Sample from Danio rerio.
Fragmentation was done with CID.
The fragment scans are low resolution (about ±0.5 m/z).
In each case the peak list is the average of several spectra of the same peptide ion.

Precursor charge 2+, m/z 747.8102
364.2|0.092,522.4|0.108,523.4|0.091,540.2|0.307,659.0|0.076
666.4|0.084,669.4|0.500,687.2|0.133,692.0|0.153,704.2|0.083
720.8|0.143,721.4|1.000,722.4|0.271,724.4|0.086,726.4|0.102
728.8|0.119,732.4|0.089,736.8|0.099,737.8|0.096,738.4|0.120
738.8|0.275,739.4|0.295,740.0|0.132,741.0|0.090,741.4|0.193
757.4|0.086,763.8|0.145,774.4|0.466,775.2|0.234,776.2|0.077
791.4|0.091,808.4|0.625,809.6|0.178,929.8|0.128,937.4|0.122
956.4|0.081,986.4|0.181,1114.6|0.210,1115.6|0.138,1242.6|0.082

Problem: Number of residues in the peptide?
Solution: 13 residues in total.

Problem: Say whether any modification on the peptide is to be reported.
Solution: Yes, it bears cyclisation to pyroglutamate on Q1.

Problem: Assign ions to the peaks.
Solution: 721.4 -> y6, 808.4 -> y7, 540.2 -> b5, 687.2 -> b6, 774.4 -> b7, 986.4 -> b9, 1114.6 -> b10, 1242.6 -> b11, 364.2 -> y3-17, 791.4 -> y7-17, 757.4 -> b7-17, 738.8 -> precursor-18^2, 722.4 -> y6 M+1, 809.6 -> y7 M+1, 1115.6 -> b10 M+1

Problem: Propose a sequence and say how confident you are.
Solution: Q(pyro)PDDTFSPDQQPH
Chance of being right: 0.99
Next best: none close